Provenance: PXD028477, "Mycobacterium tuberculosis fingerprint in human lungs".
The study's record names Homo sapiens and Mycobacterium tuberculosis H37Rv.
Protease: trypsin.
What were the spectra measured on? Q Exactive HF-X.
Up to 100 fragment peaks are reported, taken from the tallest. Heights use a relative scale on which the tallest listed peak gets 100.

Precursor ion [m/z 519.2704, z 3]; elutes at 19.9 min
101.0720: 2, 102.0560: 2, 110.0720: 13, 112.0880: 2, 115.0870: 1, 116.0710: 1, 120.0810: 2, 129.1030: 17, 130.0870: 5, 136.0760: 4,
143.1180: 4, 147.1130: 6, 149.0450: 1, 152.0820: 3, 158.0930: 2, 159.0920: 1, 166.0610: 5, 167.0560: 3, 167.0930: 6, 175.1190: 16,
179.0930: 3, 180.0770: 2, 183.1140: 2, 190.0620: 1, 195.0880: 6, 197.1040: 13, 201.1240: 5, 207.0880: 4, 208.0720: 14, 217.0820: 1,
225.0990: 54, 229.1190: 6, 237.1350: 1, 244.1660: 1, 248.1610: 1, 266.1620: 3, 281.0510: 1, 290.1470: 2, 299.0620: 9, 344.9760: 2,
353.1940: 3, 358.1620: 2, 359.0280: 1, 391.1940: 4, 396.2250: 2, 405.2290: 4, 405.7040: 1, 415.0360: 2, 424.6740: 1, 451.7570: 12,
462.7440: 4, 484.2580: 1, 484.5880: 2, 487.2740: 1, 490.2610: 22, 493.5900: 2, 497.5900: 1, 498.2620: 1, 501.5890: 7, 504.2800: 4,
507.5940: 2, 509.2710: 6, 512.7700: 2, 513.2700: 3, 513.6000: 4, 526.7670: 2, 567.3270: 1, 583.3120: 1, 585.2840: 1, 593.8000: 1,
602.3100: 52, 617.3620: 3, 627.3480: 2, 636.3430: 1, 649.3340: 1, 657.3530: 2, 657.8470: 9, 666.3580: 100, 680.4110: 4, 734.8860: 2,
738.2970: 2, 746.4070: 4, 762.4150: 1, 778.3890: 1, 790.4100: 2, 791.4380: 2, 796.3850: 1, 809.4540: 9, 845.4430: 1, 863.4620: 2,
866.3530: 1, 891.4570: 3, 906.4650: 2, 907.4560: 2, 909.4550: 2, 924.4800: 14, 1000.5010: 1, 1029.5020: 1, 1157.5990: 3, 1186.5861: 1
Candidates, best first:
#1 SHKWDRELISER [secure, 99%]
PTMs: none
Molecular formula: C67H106N22O21
Calculated monoisotopic mass: 1554.7903 Da
Mass error: -0.6 ppm
Bond coverage: 10 of 11
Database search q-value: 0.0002
Protein: Hemopexin (HPX, P02790)
Residues: 78-89
Neutral mass: 1554.789 Da
Stretches of unproven order: S10-E11
Peak labels: y(10)^2 = 666.3580, b(2) = 225.0990, y(9)^2 = 602.3100, y(11)^3 = 490.2610, y(1) = 175.1190, a(2) = 197.1040, immonium H = 110.0720, y(7)^2 = 451.7570, y(10)-NH3^2 = 657.8470, y(8)^2 = 509.2710, int(IS) = 201.1240, y(3) = 391.1940, y(4) = 504.2800, precursor-NH3^3 = 513.6000, y(6) = 746.4070, b(2)-H2O = 207.0880, precursor-H2O^3 = 513.2700, int(HK) = 266.1620, y(5) = 617.3620, b(3) = 353.1940, int(IS-H2O) = 183.1140, immonium E = 102.0560, y(10)-H2O^2 = 657.3530, immonium R-NH3 = 112.0880, b(8)^2 = 526.7670, y(1)-NH3 = 158.0930, y(11)^2 = 734.8860, b(6)^2 = 405.7040, y(9)-NH3^2 = 593.8000, int(SE) = 217.0820, b(9)^2 = 583.3120, y(8)-NH3 = 1000.5010, y(9)-NH3 = 1186.5861, immonium W = 159.0920